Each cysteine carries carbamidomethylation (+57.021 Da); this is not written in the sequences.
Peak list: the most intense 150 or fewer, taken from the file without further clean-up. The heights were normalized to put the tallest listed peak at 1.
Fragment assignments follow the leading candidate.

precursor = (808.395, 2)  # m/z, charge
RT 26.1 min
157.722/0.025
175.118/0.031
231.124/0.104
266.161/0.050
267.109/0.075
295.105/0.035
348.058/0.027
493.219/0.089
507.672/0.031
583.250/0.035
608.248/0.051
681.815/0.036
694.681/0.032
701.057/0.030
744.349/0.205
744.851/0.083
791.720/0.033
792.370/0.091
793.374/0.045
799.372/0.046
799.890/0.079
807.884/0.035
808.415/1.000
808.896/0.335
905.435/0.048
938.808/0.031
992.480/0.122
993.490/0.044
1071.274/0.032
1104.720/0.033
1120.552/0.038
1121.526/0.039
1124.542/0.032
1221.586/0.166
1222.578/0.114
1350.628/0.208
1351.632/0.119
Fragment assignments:
| m/z | ion |
|---|---|
| 175.118 | y1 +R |
| 493.219 | y4 +ACS |
| 608.248 | y5 +D |
| 792.370 | y7 +AL |
| 992.480 | y9 +SL |
| 1120.552 | y10 +Q |
| 1221.586 | y11 +T |
| 1350.628 | y12 +E |
| 744.349 | y13++ +H |
| 266.161 | b2 +KH |
| 799.890 | p-NH3++ |
| 267.109 | int(HE) |
| 744.851 | y13++ M+1 |
| 793.374 | y7 M+1 |
| 993.490 | y9 M+1 |
| 1351.632 | y12 M+1 |
First choice: KHETQSLALDACSR, 0.99
Mods: only the fixed ones; Elemental formula: C65H110N22O24S; Theoretical neutral mass: 1614.7784 Da; Backbone bonds with an ion: 9 of 13; From protein: Transforming acidic coiled-coil-containing protein 1 (TACC1, O75410); Protein positions: 471-484; Precursor neutral mass: 1614.775 Da; Order not shown by the fragments: S6-L7, A8-L9, A11-S13

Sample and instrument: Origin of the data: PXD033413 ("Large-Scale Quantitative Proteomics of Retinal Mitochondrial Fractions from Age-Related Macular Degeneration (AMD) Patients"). Sample organism: Homo sapiens. The sample: material: retinal pigment epithelium, organelle-enriched fraction; clinical group: no AMD (Minnesota Grading System stage 1). Proteins were subjected to digestion with trypsin. Which instrument? Orbitrap Fusion Lumos.